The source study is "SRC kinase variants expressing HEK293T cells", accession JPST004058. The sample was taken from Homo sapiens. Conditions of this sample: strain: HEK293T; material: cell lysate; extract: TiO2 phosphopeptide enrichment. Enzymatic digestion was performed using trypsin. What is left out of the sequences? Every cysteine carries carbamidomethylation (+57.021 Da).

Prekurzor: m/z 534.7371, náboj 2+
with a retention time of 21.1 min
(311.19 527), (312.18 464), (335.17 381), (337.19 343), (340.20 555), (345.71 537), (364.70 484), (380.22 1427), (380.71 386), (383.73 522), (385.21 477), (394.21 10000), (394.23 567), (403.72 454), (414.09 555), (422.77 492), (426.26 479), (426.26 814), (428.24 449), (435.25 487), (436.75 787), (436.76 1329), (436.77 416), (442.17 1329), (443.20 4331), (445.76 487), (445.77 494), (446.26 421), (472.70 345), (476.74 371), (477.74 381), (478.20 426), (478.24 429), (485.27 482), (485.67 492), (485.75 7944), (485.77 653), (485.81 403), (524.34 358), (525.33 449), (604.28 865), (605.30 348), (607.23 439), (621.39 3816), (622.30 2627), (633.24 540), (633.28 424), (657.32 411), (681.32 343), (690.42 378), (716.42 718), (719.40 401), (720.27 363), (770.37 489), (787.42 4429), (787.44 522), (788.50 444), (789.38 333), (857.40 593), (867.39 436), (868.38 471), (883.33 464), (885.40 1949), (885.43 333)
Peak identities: 312.18 = y2; 524.34 = y4; 621.39 = y5; 311.19 = y5++; 478.20 = y7++; 690.42 = y6-H3PO4; 770.37 = y6-H2O; 345.71 = y6-H3PO4++; 857.40 = y7-H3PO4; 485.75 = parent-H3PO4++
Possible peptides:
- LS(ph)S(ph)PVLHR - 0.98
Modified residues: phosphorylation on S2 and phosphorylation on S3
Monoisotopic mass: 1067.4566 Da
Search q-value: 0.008
Source protein: Drebrin (DBN1, Q16643)